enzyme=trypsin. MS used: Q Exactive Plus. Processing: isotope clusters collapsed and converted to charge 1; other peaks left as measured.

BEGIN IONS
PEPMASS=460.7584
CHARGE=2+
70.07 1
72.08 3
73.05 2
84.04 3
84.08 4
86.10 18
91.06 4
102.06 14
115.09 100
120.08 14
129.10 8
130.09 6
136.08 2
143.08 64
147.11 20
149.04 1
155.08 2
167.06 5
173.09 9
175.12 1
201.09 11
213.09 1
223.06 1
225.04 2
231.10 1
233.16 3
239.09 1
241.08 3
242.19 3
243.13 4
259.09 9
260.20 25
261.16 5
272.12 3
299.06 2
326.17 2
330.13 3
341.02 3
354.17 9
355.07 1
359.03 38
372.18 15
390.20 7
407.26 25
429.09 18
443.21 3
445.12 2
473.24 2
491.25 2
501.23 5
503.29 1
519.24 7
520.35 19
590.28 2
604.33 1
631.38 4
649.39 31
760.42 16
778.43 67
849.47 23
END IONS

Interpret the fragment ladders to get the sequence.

The precursor m/z of 460.7584 at charge 2+ translates to a neutral mass of 919.502 Da.

The y series is read from the C-terminus and starts from water plus a proton (19.018):
y1 147.11: +128.09 = K
y2 260.20: +113.09 = L/I
y3 407.26: +147.06 = F
y4 520.35: +113.09 = L/I
y5 649.39: +129.04 = E
y6 778.43: +129.04 = E
y7 849.47: +71.04 = A
Interval from the last y ion to the full peptide (MH+): 71.04 = A

In the b series, reading runs from the N-terminus and begins at a proton (1.007):
b2 143.08: +142.07 = tentatively A + A
b3 272.12: +129.04 = E

This spectrum was matched to AAEELFLK, which has a computed mass of 919.501 Da. Telling L from I takes more than these masses.

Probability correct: 99%
Peak identities: 84.04 is imm E-H2O; 84.08 is imm K-NH3; 86.10 is imm L/I; 102.06 is imm E; 115.09 is a2; 120.08 is imm F; 129.10 is y1-H2O; 130.09 is y1-NH3; 143.08 is b2; 147.11 is y1; 173.09 is internal AE-CO; 201.09 is internal AE; 231.10 is internal EE-CO; 233.16 is internal LF-CO; 241.08 is internal EE-H2O; 242.19 is y2-H2O; 243.13 is internal EL; 259.09 is internal EE; 260.20 is y2; 261.16 is internal LF; 272.12 is b3; 330.13 is internal AEE; 354.17 is internal EEL-H2O; 372.18 is internal EEL; 390.20 is internal ELF; 407.26 is y3; 443.21 is internal AEEL; 503.29 is internal ELFL; 519.24 is internal EELF; 520.35 is y4; 631.38 is y5-H2O; 649.39 is y5; 760.42 is y6-H2O; 778.43 is y6; 849.47 is y7